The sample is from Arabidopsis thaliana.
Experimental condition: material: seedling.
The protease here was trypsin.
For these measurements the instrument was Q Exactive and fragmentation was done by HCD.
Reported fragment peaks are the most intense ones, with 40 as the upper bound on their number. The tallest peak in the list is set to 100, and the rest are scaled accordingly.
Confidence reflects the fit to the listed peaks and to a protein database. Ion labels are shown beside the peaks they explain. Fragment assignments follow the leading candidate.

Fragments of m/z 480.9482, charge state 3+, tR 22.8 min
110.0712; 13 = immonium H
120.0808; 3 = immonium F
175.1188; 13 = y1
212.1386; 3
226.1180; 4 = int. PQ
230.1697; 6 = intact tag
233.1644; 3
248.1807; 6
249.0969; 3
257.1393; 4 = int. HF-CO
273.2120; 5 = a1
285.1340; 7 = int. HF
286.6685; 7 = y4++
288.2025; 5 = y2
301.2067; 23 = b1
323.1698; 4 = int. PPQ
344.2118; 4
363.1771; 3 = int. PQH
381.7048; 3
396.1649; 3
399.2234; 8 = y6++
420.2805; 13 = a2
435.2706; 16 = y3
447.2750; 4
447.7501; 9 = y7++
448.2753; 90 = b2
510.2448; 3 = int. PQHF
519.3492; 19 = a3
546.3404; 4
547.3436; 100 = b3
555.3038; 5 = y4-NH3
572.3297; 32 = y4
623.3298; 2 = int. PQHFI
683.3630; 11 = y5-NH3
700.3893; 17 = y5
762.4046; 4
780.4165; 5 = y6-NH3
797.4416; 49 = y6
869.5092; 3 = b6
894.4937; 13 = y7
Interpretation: (tmt)-AFVPPQHFIR
Estimated probability: 99%
Close rivals: none found
Mods: a TMT 6/10/11-plex tag on the N-terminus
Molecular formula: C67[13C]4H106N17[15N]O14
Calculated mass: 1439.8240 Da
Cleavages seen: 9 of 9
Residues the ladder does not order: none